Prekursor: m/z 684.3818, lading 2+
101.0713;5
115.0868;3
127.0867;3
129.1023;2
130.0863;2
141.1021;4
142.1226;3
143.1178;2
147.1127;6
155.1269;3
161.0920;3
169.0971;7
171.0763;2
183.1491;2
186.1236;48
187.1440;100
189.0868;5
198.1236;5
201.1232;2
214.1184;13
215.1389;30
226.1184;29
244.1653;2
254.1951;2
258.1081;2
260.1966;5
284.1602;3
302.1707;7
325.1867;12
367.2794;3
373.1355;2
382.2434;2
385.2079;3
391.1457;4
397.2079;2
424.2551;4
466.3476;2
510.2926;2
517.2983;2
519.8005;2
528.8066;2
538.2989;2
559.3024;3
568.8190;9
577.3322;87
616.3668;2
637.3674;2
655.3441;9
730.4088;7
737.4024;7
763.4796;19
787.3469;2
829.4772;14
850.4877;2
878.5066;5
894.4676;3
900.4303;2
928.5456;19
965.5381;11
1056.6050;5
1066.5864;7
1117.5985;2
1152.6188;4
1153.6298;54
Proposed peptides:
#1 NVPQVVNVQELK isolated at M+1: high, 90%
Mods: none
Formula: C60H103N17O19
Monoisotopic mass: 1365.7616 Da
Bond coverage: 9 of 11
Protein: Nuclear pore complex protein Nup214 (NUP214, P35658)
Taxon: Homo sapiens
Neutral mass: 1366.749 Da (M+1 peak)
Order taken from the database: N1-V2, Q9-E10
Labelled peaks: 101.0713: imm. Q, 129.1023: y1-H2O, 130.0863: y1-NH3, 147.1127: y1, 186.1236: a2, 214.1184: b2, 260.1966: y2, 325.1867: internal-VPQ, 424.2551: internal-VPQV, 517.2983: y4, 519.8005: y9-H2O++, 528.8066: y9++, 538.2989: b5, 568.8190: y10-NH3++, 577.3322: y10++, 616.3668: y5, 637.3674: b6, 730.4088: y6, 829.4772: y7, 928.5456: y8, 1056.6050: y9

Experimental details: Sampled organism(s): Homo sapiens. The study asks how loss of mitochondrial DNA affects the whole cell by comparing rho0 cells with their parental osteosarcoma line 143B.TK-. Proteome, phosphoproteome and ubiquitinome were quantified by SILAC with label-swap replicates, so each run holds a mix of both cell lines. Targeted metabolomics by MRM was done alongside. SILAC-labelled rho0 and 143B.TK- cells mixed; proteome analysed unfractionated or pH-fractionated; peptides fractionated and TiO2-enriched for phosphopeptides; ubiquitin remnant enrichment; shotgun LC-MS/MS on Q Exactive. Conditions of this sample: material: cells; strain: 143B.TK- and its rho0 derivative (mixed); method: SILAC labelling, Q Exactive; silac mix: rho0 cells versus parental 143B.TK- cells. The digestion used trypsin. MS2 fragmentation method: HCD.